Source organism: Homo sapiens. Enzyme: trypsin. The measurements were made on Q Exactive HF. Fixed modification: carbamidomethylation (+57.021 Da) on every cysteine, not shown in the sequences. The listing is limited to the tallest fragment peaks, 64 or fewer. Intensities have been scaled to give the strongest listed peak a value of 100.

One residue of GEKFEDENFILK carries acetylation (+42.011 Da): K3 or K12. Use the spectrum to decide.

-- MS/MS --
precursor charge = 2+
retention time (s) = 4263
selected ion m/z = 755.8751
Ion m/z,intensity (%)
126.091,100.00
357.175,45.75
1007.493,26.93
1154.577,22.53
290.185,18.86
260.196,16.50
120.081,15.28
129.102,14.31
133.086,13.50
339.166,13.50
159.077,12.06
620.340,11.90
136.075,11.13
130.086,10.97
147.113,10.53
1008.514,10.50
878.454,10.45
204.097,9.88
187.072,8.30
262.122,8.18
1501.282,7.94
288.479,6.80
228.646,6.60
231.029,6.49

The modified residue is K3: GEK[+42.0106]FEDENFILK. b3 at 357.175, y8 at 1007.493 and y9 at 1154.577: consistent with K3, not with K12.

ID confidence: confident, 99%
Assignments:
y1: 147.113
y2: 260.196
y7: 878.454
y8: 1007.493
y9: 1154.577
b2: 187.072
b3: 357.175
y1-18: 129.102
y1-17: 130.086
b3-18: 339.166
a2: 159.077
imm(F): 120.081
imm(K(ac)-17): 126.091